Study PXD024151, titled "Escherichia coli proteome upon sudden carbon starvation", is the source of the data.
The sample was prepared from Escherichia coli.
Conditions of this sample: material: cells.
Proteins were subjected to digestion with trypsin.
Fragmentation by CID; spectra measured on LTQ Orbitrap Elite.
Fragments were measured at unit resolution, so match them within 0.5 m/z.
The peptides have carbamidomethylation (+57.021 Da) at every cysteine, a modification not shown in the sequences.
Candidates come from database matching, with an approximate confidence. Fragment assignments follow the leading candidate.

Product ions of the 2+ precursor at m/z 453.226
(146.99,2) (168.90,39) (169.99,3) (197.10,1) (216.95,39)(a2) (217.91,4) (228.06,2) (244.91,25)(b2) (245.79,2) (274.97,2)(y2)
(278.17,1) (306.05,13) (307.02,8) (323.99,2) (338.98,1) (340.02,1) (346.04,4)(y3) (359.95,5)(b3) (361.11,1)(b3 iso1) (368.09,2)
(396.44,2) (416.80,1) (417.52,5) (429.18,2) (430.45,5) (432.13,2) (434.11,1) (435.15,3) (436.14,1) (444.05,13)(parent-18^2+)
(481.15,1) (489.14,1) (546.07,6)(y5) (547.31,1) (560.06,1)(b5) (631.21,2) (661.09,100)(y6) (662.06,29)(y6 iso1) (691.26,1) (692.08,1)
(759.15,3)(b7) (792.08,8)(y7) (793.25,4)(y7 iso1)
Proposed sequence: LMDEAAQK
ID confidence: confident
PTMs: none
Formula: C37H64N10O14S
Calculated mass: 904.4324 Da
Backbone bonds with an ion: 6 of 7
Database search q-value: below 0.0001
Source protein: Intermembrane phospholipid transport system binding protein MlaC (mlaC, P0ADV7)
Taxon: Escherichia coli
Stretches of unproven order: E4-A5